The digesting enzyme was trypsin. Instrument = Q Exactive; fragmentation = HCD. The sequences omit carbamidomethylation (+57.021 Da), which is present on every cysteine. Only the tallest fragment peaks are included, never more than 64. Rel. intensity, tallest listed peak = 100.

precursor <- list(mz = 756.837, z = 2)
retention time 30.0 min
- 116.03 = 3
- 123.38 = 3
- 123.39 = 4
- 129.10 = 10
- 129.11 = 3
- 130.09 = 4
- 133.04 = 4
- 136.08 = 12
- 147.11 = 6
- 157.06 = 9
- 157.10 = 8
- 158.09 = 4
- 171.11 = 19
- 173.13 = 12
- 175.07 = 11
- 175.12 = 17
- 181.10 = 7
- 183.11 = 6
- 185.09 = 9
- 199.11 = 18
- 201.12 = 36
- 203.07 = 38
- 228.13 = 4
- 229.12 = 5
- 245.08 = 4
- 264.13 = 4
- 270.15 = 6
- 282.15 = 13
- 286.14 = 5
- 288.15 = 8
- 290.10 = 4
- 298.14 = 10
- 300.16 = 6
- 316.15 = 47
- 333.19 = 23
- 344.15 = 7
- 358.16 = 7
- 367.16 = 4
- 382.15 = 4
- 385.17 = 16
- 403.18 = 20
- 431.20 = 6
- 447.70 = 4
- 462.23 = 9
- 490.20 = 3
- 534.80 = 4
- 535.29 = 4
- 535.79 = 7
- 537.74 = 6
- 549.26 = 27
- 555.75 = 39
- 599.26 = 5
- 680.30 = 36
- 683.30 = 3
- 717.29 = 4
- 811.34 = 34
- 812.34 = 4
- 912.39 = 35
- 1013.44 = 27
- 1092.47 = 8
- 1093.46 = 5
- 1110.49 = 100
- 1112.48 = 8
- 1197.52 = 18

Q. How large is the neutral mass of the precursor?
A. Evaluating 2 × (m/z − 1.00728) gives 1511.659 Da.

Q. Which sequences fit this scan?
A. SDLSPTTMMSEGTR
Probability correct: 99%

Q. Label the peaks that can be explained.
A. y10 (1110.49), b3 (316.15), y10²⁺ (555.75), b2 (203.07), y6 (680.30), int. LS (201.12), y8 (912.39), y7 (811.34), y5 (549.26), y9 (1013.44), y3 (333.19), b4 (403.18), int. PT-CO (171.11), int. PT (199.11), y11 (1197.52), y1 (175.12), b4-H2O (385.17), int. PTT-H2O (282.15), int. LS-CO (173.13), a2 (175.07), b3-H2O (298.14), y4 (462.23), int. SP (185.09), int. SP-CO (157.10), a3 (288.15), int. PT-H2O (181.10), int. PTT (300.16), int. PTTM (431.20), int. LS-H2O (183.11), int. DL (229.12), y11²⁺ (599.26), y10-NH3 (1093.46), int. SPT (286.14), y8-H2O²⁺ (447.70), y1-NH3 (158.09)

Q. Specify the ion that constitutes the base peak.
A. m/z 1110.49 corresponds to y10, i.e. the last 10 residues (PTTMMSEGTR), charge 1+.

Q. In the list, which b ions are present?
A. b2, b3 and b4.

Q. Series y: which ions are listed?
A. y1, y3, y4, y5, y6, y7, y8, y9, y10 and y11.

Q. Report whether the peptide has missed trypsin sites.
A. Count: 0.